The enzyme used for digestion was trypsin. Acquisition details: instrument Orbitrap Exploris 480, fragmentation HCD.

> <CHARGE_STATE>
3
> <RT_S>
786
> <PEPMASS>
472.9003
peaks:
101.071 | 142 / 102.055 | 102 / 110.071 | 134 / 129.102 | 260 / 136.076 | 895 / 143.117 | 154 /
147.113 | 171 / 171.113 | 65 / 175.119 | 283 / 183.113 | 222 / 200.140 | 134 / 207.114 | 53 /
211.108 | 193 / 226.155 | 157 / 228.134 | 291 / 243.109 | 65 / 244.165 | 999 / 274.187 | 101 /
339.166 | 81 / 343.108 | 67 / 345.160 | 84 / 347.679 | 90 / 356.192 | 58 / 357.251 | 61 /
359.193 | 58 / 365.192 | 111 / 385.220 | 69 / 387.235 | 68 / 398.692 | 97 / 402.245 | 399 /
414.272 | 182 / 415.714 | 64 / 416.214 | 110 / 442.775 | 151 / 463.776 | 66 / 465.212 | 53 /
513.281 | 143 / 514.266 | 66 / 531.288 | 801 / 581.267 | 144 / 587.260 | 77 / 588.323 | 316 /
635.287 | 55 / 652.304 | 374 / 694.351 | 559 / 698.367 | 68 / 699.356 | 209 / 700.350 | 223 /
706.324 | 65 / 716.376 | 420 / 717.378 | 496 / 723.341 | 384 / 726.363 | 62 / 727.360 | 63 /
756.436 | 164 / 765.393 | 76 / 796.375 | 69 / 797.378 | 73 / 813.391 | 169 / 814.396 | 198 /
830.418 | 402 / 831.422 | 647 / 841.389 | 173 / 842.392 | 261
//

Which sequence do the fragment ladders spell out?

The uncharged mass of the precursor at m/z 472.9003 (3+) is 1415.679 Da.

We read the y series from the C-terminus, starting from water plus a proton (19.018):
y1 175.119: +156.101 = R
y2 274.187: +99.068 = V
y3 402.245: +128.058 = Q
y4 531.288: +129.043 = E
y5 694.351: +163.063 = Y
y6 765.393: +71.042 = A
Final y -> MH+: 651.29 = an open gap

Reading from the N-terminal end, the b series starts at a proton (1.007):
b2 228.134: +227.127 = a gap (could be A + R, or L/I + N, or Q + V, in either order)
b3 365.192: +137.058 = H
b5 581.267: +216.075 = a gap (could be C + L/I, or D + T, or E + S, in either order)
b6 652.304: +71.037 = A
b7 723.341: +71.037 = A

From these steps alone: (227.127 Da)H(216.075 Da)AAYEQVR.

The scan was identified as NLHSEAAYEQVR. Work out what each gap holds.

Gap 227.127 -> NL (227.127)
Gap 216.075 -> SE (216.075)
Its calculated mass is 1415.679 Da, and the precursor gives 1415.679.

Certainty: 99%
What each peak is:
136.076	immonium Y
531.288	y4
694.351	y5
402.245	y3
723.341	b7
652.304	b6
228.134	b2
175.119	y1
211.108	b2-NH3
581.267	b5
513.281	y4-H2O
101.071	immonium Q
110.071	immonium H
200.140	a2
365.192	b3
102.055	immonium E
274.187	y2
347.679	y5++
339.166	y5-NH3++
765.393	y6
385.220	y3-NH3
514.266	y4-NH3